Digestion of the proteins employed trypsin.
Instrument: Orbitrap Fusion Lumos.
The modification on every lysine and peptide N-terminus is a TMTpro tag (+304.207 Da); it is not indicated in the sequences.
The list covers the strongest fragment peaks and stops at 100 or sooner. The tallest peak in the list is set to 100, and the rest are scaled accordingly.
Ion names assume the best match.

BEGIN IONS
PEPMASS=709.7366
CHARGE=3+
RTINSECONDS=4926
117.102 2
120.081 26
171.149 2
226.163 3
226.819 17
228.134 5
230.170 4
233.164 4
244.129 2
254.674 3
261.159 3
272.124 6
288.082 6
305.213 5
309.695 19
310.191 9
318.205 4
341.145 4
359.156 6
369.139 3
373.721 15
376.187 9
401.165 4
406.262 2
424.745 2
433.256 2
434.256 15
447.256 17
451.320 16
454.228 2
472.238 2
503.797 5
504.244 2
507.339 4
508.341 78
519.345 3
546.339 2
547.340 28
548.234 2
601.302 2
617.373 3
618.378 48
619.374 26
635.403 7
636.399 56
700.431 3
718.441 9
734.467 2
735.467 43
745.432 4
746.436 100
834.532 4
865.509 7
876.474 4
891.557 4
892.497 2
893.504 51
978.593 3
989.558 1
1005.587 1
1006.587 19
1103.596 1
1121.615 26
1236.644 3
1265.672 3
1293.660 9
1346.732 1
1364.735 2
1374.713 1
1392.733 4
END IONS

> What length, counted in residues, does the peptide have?
Length: 14 residues.

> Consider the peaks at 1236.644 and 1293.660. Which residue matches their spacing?
The interval measures 57.016 and matches glycine (G), residue mass 57.021.

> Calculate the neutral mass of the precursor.
A neutral mass of 2126.188 Da follows from (m/z − 1.00728) × 3.

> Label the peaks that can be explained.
[(451.320, "y1 +K"), (226.163, "y1^2"), (508.341, "y2 +G"), (254.674, "y2^2"), (636.399, "y3 +Q"), (735.467, "y4 +V"), (834.532, "y5 +V"), (891.557, "y6 +G"), (503.797, "y7^2 +N[Deamidated]"), (434.256, "b1 +E"), (547.340, "b2 +L"), (618.378, "b3 +A"), (746.436, "b4 +Q"), (893.504, "b5 +F"), (1006.587, "b6 +L"), (1121.615, "b7 +D"), (1236.644, "b8 +N[Deamidated]"), (1293.660, "b9 +G"), (1392.733, "b10 +V"), (619.374, "y3-NH3"), (310.191, "y3-NH3^2"), (718.441, "y4-NH3"), (1364.735, "y10-NH3"), (876.474, "b5-NH3"), (989.558, "b6-NH3"), (1103.596, "b7-H2O"), (1374.713, "b10-H2O"), (406.262, "a1"), (519.345, "a2"), (865.509, "a5"), (978.593, "a6"), (1265.672, "a9"), (228.134, "int VQ"), (233.164, "int FL-CO"), (261.159, "int FL"), (272.124, "int N[Deamidated]GV"), (288.082, "int DN[Deamidated]G"), (376.187, "int FLD"), (401.165, "int LDN[Deamidated]G"), (504.244, "int QFLD"), (120.081, "imm F"), (305.213, "cleaved tag")]

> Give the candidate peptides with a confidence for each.
ELAQFLDN[Deamidated]GVVQGK (probable)

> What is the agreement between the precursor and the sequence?
Computed m/z 709.7362, giving +0.5 ppm error.

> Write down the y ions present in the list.
y1, y2, y3, y4, y5, y6 and y7.

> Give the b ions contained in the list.
b1, b2, b3, b4, b5, b6, b7, b8, b9 and b10.